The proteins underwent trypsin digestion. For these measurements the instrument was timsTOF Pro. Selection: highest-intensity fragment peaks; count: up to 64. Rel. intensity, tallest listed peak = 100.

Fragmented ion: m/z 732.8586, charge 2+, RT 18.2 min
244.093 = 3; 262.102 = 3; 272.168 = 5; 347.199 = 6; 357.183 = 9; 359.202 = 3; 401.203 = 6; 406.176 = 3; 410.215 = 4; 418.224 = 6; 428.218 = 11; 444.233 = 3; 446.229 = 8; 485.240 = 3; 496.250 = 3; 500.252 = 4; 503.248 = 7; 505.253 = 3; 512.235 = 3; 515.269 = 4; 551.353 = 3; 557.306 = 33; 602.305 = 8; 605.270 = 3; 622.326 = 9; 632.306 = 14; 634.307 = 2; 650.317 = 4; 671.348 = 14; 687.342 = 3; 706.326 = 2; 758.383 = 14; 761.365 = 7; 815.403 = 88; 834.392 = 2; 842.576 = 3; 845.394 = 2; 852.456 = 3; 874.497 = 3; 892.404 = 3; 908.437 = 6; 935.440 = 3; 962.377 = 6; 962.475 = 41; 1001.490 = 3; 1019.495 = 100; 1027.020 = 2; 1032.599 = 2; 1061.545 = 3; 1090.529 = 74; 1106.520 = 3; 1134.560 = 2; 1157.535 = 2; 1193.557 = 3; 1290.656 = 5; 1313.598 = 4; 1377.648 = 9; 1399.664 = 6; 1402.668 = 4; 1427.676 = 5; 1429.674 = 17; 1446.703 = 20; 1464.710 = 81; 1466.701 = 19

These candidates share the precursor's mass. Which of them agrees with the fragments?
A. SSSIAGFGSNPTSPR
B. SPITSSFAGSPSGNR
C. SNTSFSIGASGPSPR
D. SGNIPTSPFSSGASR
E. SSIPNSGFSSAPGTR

Best fit: A
b and y ions matched to peaks: 17 for A, 1 for B, 5 for C, 0 for D and 1 for E.

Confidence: confident, 99%
Assignments:
1019.50  y10
815.40  y8
1464.71  parent
1090.53  y11
962.48  y9
557.31  y5
758.38  y7
671.35  y6
632.31  b7-H2O
428.22  b5-H2O
622.33  a7
357.18  b4-H2O
446.23  b5
602.31  y12²⁺
503.25  b6
1290.66  y13
272.17  y2
650.32  b7
359.20  y3
485.24  b6-H2O
262.10  b3
244.09  b3-H2O
1001.49  y10-H2O
1106.52  b12
1193.56  b13
406.18  internal FGSN